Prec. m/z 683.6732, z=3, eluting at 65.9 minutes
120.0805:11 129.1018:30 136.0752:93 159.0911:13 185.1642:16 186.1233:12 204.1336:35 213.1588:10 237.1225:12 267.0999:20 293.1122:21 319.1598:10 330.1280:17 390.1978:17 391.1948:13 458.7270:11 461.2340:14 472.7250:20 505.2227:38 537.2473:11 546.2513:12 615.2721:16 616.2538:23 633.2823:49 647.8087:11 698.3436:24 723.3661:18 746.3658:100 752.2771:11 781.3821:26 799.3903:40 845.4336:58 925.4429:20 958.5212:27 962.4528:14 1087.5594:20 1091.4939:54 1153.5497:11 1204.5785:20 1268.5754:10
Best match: DGKPASAATYELVIQDADGK
Reliability: confident, 99%
Could also be: nothing close
Mods: none | Formula: C88H141N23O33 | Precursor mass error: -4.1 ppm | Explained intensity: 82% | Organism: Nitrososphaera viennensis
Ions assigned: 204.1336 is y2 | 319.1598 is y3 | 390.1978 is y4 | 505.2227 is y5 | 633.2823 is y6 | 746.3658 is y7 | 845.4336 is y8 | 958.5212 is y9 | 1087.5594 is y10 | 698.3436 is b8 | 799.3903 is b9 | 962.4528 is b10 | 1091.4939 is b11 | 546.2513 is b11++ | 1204.5785 is b12 | 129.1018 is y1-H2O | 186.1233 is y2-H2O | 615.2721 is y6-H2O | 616.2538 is y6-NH3 | 781.3821 is b9-H2O | 391.1948 is b9-H2O++ | 472.7250 is b10-H2O++ | 537.2473 is b11-H2O++ | 185.1642 is internal-LV-CO | 213.1588 is internal-LV | 293.1122 is internal-YE | 136.0752 is imm(Y)

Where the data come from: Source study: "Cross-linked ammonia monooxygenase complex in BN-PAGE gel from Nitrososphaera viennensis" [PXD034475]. The sample was obtained from Nitrososphaera viennensis EN76. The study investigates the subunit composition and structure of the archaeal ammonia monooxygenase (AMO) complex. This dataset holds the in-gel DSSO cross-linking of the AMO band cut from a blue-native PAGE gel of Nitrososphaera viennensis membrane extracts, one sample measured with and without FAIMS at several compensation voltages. Conditions of this sample: strain: EN76; material: membrane protein complex (ammonia monooxygenase band); treatment: DSSO cross-linking; medium: freshwater medium with ammonium chloride and pyruvate, continuous culture; extract: DDM membrane extract, BN-PAGE band 7. The protease here was trypsin. Acquisition details: instrument Q Exactive HF, fragmentation HCD.